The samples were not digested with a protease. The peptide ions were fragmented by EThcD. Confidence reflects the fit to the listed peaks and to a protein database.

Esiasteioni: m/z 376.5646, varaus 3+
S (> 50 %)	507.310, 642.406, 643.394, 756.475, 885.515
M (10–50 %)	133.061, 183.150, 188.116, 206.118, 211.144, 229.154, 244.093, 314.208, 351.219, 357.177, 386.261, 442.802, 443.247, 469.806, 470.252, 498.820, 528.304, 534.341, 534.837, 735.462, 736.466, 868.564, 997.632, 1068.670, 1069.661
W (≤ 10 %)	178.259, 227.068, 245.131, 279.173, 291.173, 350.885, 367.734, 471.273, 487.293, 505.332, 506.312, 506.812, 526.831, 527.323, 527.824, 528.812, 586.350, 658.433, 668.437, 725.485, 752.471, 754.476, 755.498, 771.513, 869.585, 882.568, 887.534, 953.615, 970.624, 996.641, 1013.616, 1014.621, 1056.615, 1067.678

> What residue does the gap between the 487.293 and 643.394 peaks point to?
The gap comes to 156.101. The residue that fits is arginine (R), residue mass 156.101.

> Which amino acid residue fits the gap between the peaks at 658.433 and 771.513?
Gap of 113.080 observed, consistent with residue mass 113.084 for leucine or isoleucine (L/I).

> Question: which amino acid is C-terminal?
Leucine or isoleucine, i.e. L/I.

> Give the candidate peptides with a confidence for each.
DQIIRLEKL - 0.99

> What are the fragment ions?
507.31,c8^2+
643.39,c5
885.52,c7
642.41,z5
756.48,c6
357.18,b3
442.80,y7^2+
470.25,b4
244.09,b2
386.26,y6^2+
498.82,z8^2+
868.56,z7
133.06,c1
755.50,z6
869.59,z7+H
1014.62,c8 isotope
996.64,z8
1013.62,c8
754.48,y6-NH3
771.51,y6
658.43,y5
487.29,c4
227.07,b2-NH3